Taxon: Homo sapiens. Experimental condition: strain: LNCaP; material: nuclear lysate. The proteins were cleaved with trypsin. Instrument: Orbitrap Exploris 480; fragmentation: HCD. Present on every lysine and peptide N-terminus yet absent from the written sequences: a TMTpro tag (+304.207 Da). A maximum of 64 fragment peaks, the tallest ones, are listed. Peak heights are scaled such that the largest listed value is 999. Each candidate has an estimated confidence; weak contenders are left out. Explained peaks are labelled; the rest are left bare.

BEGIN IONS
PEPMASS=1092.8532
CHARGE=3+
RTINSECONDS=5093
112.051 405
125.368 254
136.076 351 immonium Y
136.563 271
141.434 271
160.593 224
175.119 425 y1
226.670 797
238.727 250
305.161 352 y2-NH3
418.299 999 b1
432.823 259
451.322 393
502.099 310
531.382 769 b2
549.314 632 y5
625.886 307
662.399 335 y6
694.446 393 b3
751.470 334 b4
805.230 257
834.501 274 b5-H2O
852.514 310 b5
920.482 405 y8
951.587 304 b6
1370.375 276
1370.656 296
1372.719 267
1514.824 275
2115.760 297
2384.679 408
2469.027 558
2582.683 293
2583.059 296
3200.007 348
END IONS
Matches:
1. LIYGTVTEDNEEEDDDTLEELGGLFR - 0.90
PTMs: only the fixed ones | Bond coverage: 10 of 25 | Species: Homo sapiens | Measured neutral mass: 3275.538 Da | Order taken from the database: T7-L18, G22-F25